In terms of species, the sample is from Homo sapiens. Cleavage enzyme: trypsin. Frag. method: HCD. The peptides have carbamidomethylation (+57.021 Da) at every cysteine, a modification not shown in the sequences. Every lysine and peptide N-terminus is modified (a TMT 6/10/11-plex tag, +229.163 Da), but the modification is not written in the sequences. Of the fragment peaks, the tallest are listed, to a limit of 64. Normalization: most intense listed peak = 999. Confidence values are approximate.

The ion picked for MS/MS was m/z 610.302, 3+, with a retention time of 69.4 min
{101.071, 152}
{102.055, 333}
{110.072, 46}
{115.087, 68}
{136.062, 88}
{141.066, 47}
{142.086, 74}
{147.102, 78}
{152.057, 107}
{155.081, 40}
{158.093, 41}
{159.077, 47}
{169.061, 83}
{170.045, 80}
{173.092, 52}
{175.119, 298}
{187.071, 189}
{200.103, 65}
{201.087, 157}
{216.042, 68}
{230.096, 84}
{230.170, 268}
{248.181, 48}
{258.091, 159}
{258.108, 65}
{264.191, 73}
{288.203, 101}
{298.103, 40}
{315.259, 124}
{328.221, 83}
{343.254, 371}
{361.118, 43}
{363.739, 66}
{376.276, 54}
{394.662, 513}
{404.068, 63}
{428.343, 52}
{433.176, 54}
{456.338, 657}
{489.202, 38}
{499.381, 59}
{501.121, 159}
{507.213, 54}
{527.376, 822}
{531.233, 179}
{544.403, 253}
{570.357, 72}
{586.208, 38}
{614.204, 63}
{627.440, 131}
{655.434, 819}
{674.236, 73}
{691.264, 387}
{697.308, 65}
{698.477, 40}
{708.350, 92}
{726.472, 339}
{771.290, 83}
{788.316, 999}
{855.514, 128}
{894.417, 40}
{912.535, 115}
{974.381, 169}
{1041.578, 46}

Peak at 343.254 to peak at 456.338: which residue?
Observed 113.084, residue mass 113.084, matched to leucine or isoleucine (L/I).

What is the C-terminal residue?
Arginine, i.e. R.

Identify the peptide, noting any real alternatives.
LLAQAEGEPCY(ph)IR
Estimated probability: 0.99

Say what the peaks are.
175.119 y1
288.203 y2
531.233 y3
691.264 y4
788.316 y5
394.662 y5^2+
974.381 y7
343.254 b1
456.338 b2
527.376 b3
655.434 b4
726.472 b5
855.514 b6
912.535 b7
1041.578 b8
158.093 y1-17
674.236 y4-17
771.290 y5-17
315.259 a1
428.343 a2
499.381 a3
627.440 a4
698.477 a5
159.077 int EG-28
169.061 int EG-18
173.092 int AE-28
187.071 int EG
200.103 int AQ
201.087 int AE
230.096 int PC-28
258.091 int PC
258.108 int AEG
404.068 int CY(ph)
501.121 int PCY(ph)
614.204 int PCY(ph)I
101.071 imm(Q)
102.055 imm(E)
216.042 imm(Y(ph))
230.170 whole tag

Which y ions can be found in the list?
y1, y2, y3, y4, y5 and y7.